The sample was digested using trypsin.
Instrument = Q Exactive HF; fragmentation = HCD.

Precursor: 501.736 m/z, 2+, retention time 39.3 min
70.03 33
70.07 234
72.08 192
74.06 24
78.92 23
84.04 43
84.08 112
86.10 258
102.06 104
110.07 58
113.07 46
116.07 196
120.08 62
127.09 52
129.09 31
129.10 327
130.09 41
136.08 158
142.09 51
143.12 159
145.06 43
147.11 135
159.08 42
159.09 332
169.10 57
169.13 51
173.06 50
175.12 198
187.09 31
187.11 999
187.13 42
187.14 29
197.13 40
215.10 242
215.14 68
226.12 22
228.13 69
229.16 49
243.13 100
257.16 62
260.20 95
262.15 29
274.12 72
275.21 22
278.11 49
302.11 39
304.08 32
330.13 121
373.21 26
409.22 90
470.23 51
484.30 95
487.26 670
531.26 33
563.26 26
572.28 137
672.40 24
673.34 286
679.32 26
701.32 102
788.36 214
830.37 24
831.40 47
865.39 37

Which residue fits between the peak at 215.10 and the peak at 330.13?
The residue matching the gap of 115.03 is aspartate (D), residue mass 115.03.

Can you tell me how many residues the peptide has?
8 residues long.

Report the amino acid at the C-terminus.
R = arginine.

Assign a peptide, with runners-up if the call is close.
1. DVDWPQSR, 0.99

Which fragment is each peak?
187.11 a2 | 487.26 y4 | 159.09 imm W | 673.34 y5 | 215.10 b2 | 70.07 imm P | 788.36 y6 | 175.12 y1 | 72.08 imm V | 330.13 b3 | 274.12 int. DW-CO | 470.23 y4-NH3 | 84.04 imm Q-NH3 | 302.11 int. DW | 262.15 y2 | 226.12 int. PQ

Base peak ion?
Identity of m/z 187.11: a2 - the first 2 residues (DV), charge 1+, minus CO.